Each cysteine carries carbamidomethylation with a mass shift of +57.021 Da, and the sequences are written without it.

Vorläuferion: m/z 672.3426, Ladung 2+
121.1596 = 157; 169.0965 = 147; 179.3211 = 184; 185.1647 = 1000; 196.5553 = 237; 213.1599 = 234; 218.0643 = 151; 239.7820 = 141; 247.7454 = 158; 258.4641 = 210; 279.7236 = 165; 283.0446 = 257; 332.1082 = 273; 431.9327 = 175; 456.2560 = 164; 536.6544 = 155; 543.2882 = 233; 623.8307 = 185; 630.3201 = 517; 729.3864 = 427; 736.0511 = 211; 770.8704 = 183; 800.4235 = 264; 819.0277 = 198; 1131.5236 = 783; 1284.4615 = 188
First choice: VITDDAVSSPSPR
Certainty: 99%
Modified residues: none
Elemental formula: C56H94N16O22
Calculated monoisotopic mass: 1342.6729 Da
Error: -1.6 ppm
Backbone bonds with an ion: 6 of 12
Protein match: NHERF family PDZ scaffold protein 4b (nherf4b, A0A671U7C5)
Protein's organism: Sparus aurata
Measured neutral mass: 1342.671 Da
Explained peaks:
- y4, 456.2560
- y5, 543.2882
- y6, 630.3201
- y7, 729.3864
- y8, 800.4235
- y11, 1131.5236
- b2, 213.1599
- a2, 185.1647
- internal-TDD, 332.1082

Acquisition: Sample source (organism): Sparus aurata. Experimental condition: material: liver; trial: net handling; time: 45 days. Proteins were proteolysed with trypsin. Spectra were acquired on Q Exactive.